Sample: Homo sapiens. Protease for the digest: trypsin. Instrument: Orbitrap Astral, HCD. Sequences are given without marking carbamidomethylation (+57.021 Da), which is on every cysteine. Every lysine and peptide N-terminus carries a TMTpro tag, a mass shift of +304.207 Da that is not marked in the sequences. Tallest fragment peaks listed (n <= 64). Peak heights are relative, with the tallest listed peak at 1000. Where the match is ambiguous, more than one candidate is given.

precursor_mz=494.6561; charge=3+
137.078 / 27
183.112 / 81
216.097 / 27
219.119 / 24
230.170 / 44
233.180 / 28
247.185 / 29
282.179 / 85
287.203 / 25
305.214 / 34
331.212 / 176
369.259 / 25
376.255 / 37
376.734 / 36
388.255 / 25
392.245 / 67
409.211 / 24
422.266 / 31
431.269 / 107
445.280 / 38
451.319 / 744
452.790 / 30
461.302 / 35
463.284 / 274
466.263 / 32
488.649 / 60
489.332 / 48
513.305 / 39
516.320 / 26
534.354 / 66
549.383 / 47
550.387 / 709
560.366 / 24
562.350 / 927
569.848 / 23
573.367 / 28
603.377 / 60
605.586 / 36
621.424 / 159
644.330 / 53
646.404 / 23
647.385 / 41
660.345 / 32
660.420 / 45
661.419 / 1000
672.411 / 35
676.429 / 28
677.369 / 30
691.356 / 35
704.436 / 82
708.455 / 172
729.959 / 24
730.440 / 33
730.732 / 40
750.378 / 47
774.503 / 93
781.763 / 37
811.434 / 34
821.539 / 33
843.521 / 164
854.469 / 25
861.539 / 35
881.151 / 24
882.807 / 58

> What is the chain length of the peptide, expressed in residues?
It contains 9 residues.

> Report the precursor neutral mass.
The calculation (m/z − 1.00728) × 3 returns 1480.946 Da.

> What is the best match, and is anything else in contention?
SAVVLSAVK 0.99

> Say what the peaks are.
b4 = 661.419, b3 = 562.350, y1 = 451.319, y2 = 550.387, b2 = 463.284, y4 = 708.455, b6-H2O = 843.521, y3 = 621.424, b5 = 774.503, b1 = 392.245, a3 = 534.354, p-H2O+++ = 488.649, b6 = 861.539, whole tag = 305.214, y5 = 821.539